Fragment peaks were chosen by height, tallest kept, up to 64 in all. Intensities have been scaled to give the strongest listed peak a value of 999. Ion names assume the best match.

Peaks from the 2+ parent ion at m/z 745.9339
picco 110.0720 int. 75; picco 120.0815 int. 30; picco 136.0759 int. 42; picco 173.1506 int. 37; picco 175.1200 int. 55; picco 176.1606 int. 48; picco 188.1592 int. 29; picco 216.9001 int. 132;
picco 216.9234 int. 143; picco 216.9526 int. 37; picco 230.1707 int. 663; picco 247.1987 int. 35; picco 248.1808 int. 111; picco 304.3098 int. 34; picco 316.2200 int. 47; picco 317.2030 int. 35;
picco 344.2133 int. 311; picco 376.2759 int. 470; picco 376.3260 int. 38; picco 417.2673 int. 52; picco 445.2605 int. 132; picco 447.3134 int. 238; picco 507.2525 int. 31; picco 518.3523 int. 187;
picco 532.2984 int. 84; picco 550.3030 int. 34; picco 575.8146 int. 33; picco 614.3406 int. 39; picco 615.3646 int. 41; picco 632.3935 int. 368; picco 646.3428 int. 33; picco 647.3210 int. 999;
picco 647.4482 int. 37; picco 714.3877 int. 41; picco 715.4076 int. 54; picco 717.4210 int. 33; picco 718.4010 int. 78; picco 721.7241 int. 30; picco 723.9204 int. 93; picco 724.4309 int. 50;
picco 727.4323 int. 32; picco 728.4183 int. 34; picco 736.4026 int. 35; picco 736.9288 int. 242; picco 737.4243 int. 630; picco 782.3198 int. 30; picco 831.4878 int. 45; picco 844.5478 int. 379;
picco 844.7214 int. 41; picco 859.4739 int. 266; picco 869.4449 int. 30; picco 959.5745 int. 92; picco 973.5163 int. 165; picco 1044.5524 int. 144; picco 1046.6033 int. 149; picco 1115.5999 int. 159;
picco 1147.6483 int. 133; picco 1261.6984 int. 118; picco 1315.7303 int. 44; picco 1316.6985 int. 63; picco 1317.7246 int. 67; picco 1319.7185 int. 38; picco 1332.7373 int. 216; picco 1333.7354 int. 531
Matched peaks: 376.2759 y1 +K[TMT6plex] | 447.3134 y2 +A | 518.3523 y3 +A | 632.3935 y4 +N | 844.5478 y6 +VI | 959.5745 y7 +D | 1046.6033 y8 +S | 1147.6483 y9 +T | 344.2133 b1 +[TMT6plex]-N | 445.2605 b2 +T | 532.2984 b3 +S | 647.3210 b4 +D | 859.4739 b6 +VI | 973.5163 b7 +N | 1044.5524 b8 +A | 1115.5999 b9 +A | 615.3646 y4-NH3 | 316.2200 a1 | 417.2673 a2 | 736.9288 precursor-H2O++ | 737.4243 precursor-NH3++ | 230.1707 tag ion
First choice: [TMT6plex]-NTSDVINAAK[TMT6plex] (99%)
Formula: C58[13C]8H113N15[15N]2O21
Calculated mass: 1489.8506 Da
Share of listed intensity explained: 68%
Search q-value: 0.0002
Species: Rattus norvegicus
Order not fixed by the main ion series: V5-I6

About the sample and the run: Organism of origin: Rattus norvegicus. Recorded for this sample: material: adenohypophysis; multiplexed conditions: negative control and GnRH (gonadorelin) treated. The protease here was trypsin. Run on Q Exactive HF, fragmented with HCD.